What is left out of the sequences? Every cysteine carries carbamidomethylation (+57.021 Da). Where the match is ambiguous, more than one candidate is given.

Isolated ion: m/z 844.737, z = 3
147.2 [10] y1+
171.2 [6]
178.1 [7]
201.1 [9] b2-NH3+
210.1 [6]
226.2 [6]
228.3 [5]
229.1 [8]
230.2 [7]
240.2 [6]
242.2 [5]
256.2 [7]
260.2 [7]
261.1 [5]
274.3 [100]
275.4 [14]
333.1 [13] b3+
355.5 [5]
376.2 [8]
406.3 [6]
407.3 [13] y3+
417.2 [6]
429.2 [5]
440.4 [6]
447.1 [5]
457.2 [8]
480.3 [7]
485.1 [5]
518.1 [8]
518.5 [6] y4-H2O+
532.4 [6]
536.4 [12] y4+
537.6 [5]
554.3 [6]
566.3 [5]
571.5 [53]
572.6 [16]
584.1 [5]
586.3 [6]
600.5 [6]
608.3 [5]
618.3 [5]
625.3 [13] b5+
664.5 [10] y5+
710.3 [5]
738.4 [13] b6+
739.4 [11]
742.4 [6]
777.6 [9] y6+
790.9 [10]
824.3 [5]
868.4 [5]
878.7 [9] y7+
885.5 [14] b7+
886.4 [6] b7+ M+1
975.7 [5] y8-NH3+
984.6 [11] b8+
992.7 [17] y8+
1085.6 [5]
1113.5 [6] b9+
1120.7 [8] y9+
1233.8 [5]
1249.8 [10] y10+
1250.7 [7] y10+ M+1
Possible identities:
* CGDYELFVEAVEQNTLQEFLK | near certain, 99%
Modifications: only the fixed ones | Chemical formula: C113H170N26O38S | Intensity explained: 32% | Neutral mass: 2531.189 Da

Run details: Protein digestion was performed with trypsin. The spectra were recorded with HCD fragmentation. Expect fragment mass errors of up to 0.5 m/z.